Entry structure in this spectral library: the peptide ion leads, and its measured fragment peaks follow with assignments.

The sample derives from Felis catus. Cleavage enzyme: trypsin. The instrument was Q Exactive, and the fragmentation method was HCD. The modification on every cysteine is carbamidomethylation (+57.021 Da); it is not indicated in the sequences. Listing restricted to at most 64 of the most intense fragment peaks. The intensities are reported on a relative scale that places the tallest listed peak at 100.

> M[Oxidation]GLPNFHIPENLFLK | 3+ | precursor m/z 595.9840
110.071: 46 H immonium
120.081: 54 F immonium
129.102: 25 y(1)-H2O+
130.065: 8
130.086: 11 y(1)-NH3+
136.076: 71
141.066: 8 b(2)-CH4SO+
143.118: 10
147.113: 19 y(1)+
159.091: 25
160.042: 12
167.056: 9
175.119: 16
176.020: 10
178.053: 41
183.149: 23
192.015: 23
199.181: 13
205.064: 33 b(2)+
207.112: 21
210.025: 95
211.145: 15
212.103: 13
226.118: 8
226.154: 17
233.129: 8
239.095: 15
241.092: 8
246.157: 16
249.159: 17
252.036: 26
254.150: 23 b(3)-CH4SO+
260.196: 12 y(2)+
285.009: 16
287.007: 18
299.062: 32
301.060: 16
318.148: 40 b(3)+
341.146: 9 internal PEN
355.070: 72
357.068: 100
359.172: 10 internal PNF
361.189: 13
373.081: 9
374.080: 9
375.078: 16
375.190: 21
386.023: 31
407.266: 8 y(3)+
420.992: 8
430.747: 10 y(7)++
468.236: 10
496.230: 25 internal PNFH
563.232: 11
609.314: 14 internal PNFHI
612.312: 12 b(6)-CH4SO+
660.365: 8
678.264: 14
728.387: 10
734.901: 24 y(12)++
735.886: 10
784.380: 12
860.486: 68 y(7)+
973.576: 14 y(8)+
Probability: 99%

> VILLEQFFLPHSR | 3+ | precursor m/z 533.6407
101.071: 5 Q immonium
102.055: 2 E immonium
110.071: 2 H immonium
120.081: 39 F immonium
129.066: 7
129.102: 8
130.065: 2
136.075: 6
147.113: 6
149.045: 5
159.092: 4
167.055: 9
175.118: 8 y(1)+
185.165: 100 a(2)+
199.181: 35 internal IL-CO
213.160: 53 b(2)+
215.140: 7 internal LE-CO
221.084: 12
225.043: 11
227.175: 21 internal IL
233.165: 14 internal FL-CO
235.118: 5 internal PH
239.095: 22
243.134: 10 internal LE
248.635: 9 y(4)++
258.107: 9 internal EQ
261.159: 5 internal FL
262.151: 7 y(2)+
267.150: 2 internal FF-CO
276.134: 5 internal QF
295.105: 5
295.144: 3 internal FF
299.062: 8
305.176: 3 y(5)++
326.243: 9 b(3)+
356.219: 2 internal LLE
371.192: 9 internal LEQ
387.166: 13
399.209: 5 y(3)+
405.180: 2
406.173: 3
423.202: 3 internal QFF
479.238: 3 y(4)-NH3+
484.280: 2 internal LLEQ
496.262: 87 y(4)+
507.265: 7 y(8)-H2O++
507.769: 10
518.266: 5
571.794: 5 y(9)-H2O++
580.795: 2 y(9)++
609.347: 22 y(5)+
631.343: 3
637.336: 5 y(10)++
693.877: 2 y(11)++
741.465: 3
756.415: 33 y(6)+
778.409: 3
805.467: 9
903.483: 29 y(7)+
1014.509: 2 y(8)-NH3+
1031.540: 15 y(8)+
1033.534: 2
1143.558: 3 y(9)-NH3+
1160.579: 10 y(9)+
Probability: 99%

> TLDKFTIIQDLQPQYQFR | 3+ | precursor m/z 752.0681
101.071: 12 Q immonium
102.055: 7
110.072: 4
120.081: 15 F immonium
129.102: 14
136.076: 7 Y immonium
147.113: 6
175.119: 11 y(1)+
187.071: 4
187.144: 32 a(2)+
201.123: 10 internal LD-CO
210.025: 3
215.139: 15 b(2)+
218.150: 6
226.119: 10 internal QP
227.066: 4
229.117: 5 internal LD
242.150: 8 internal IQ
243.134: 3
244.093: 17 internal QD
289.186: 5
301.113: 4
322.187: 5 y(2)+
357.176: 13 internal IQD
403.229: 11
419.714: 25 y(6)++
450.247: 6 y(3)+
474.740: 6
516.314: 9
587.315: 4 b(5)-H2O+
588.317: 5 b(10)++
594.261: 4
605.328: 7 b(5)+
613.309: 13 y(4)+
663.384: 11
664.374: 3
688.369: 4 b(6)-H2O+
706.377: 7 b(6)+
707.356: 5
718.411: 4
741.367: 8 y(5)+
774.417: 4
779.367: 5
791.452: 6
792.445: 4
801.451: 8 b(7)-H2O+
819.463: 17 b(7)+
822.373: 22
838.420: 100 y(6)+
878.442: 6
920.477: 4
921.442: 25
932.549: 9 b(8)+
949.452: 6 y(7)-NH3+
961.500: 8
966.482: 17 y(7)+
1034.531: 9
1074.539: 4
1091.546: 8
1175.628: 11 b(10)+
1177.606: 4
1194.581: 5 y(9)+
1203.568: 3
1220.586: 5
Probability: 99%